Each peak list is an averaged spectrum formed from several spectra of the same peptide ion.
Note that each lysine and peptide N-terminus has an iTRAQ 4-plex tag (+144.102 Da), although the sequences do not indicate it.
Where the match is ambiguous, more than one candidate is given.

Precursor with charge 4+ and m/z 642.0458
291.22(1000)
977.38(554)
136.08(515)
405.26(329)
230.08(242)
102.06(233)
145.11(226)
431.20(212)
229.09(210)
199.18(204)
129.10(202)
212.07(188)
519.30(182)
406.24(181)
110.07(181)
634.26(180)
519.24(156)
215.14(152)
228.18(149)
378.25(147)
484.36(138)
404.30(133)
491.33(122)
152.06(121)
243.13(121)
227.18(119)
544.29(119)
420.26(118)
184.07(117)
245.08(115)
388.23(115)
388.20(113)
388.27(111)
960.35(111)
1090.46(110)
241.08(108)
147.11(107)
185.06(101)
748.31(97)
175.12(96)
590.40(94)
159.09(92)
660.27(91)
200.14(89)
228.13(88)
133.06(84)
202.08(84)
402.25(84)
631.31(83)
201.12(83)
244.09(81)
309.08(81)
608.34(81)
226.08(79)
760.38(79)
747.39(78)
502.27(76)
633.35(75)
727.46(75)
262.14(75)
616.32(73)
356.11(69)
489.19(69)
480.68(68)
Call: ENMDNNDIIIEEDENNNNK (99%)
Modified residues: only the fixed ones | Bonds covered: 11 of 18 | Order not fixed by the main ion series: E1-N2, N6-D7, I9-E14
Fragment assignments:
291.22(1000) y1
977.38(554) b7
136.08(515) ?
405.26(329) y2
230.08(242) ?
102.06(233) immonium E
145.11(226) tag ion
431.20(212) ?
229.09(210) ?
199.18(204) ?
129.10(202) ?
212.07(188) ?
519.30(182) y3
406.24(181) ?
110.07(181) ?
634.26(180) b4
519.24(156) b3
215.14(152) ?
228.18(149) ?
378.25(147) ?
484.36(138) ?
404.30(133) ?
491.33(122) ?
152.06(121) ?
243.13(121) ?
227.18(119) ?
544.29(119) ?
420.26(118) ?
184.07(117) ?
245.08(115) ?
388.23(115) y2-NH3
388.20(113) b2
388.27(111) ?
960.35(111) b7-NH3
1090.46(110) b8
241.08(108) ?
147.11(107) ?
185.06(101) ?
748.31(97) b5
175.12(96) ?
590.40(94) ?
159.09(92) ?
660.27(91) ?
200.14(89) ?
228.13(88) ?
133.06(84) ?
202.08(84) ?
402.25(84) ?
631.31(83) ?
201.12(83) ?
244.09(81) ?
309.08(81) ?
608.34(81) ?
226.08(79) ?
760.38(79) ?
747.39(78) y5
502.27(76) y3-NH3
633.35(75) y4
727.46(75) ?
262.14(75) ?
616.32(73) y4-NH3
356.11(69) ?
489.19(69) ?
480.68(68) ?

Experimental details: The biological material was derived from Plasmodium falciparum. Note that fragmentation was by HCD.